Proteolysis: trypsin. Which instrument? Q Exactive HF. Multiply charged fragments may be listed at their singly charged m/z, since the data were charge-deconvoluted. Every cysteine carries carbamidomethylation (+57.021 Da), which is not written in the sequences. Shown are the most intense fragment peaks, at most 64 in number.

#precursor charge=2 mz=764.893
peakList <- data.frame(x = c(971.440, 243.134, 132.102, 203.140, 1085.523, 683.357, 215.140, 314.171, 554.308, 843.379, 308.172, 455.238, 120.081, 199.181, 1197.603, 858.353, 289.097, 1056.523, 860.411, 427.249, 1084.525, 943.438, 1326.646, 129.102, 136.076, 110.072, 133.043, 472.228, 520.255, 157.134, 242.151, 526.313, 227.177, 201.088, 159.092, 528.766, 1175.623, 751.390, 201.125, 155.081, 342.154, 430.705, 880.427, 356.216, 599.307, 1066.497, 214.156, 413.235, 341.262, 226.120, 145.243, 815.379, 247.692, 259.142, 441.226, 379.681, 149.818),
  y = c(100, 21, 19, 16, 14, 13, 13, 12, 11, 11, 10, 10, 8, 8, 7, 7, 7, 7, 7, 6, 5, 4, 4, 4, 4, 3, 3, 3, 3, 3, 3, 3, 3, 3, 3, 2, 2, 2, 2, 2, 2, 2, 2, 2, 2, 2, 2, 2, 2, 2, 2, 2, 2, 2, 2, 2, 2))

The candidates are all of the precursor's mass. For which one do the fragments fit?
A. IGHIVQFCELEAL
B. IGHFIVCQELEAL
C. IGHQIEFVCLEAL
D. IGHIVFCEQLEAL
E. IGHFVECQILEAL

Option: E; peptide: IGHFVECQILEAL.

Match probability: 0.99
Annotation:
  132.102 y1
  203.140 y2
  308.172 b3
  455.238 b4
  554.308 b5
  683.357 b6
  843.379 b7
  971.440 b8
  1084.525 b9
  1197.603 b10
  599.307 b10 2+
  1326.646 b11
  314.171 y3-H2O
  427.249 y4-H2O
  1056.523 y9-H2O
  1066.497 b9-H2O
  526.313 a5
  943.438 a8
  199.181 int IL-CO
  201.088 int EA
  214.156 int QI-CO
  215.140 int LE-CO
  227.177 int IL
  242.151 int QI
  243.134 int LE
  289.097 int CQ
  342.154 int GHF
  356.216 int ILE
  441.226 int GHFV
  110.072 imm H
  120.081 imm F
  133.043 imm C(cam)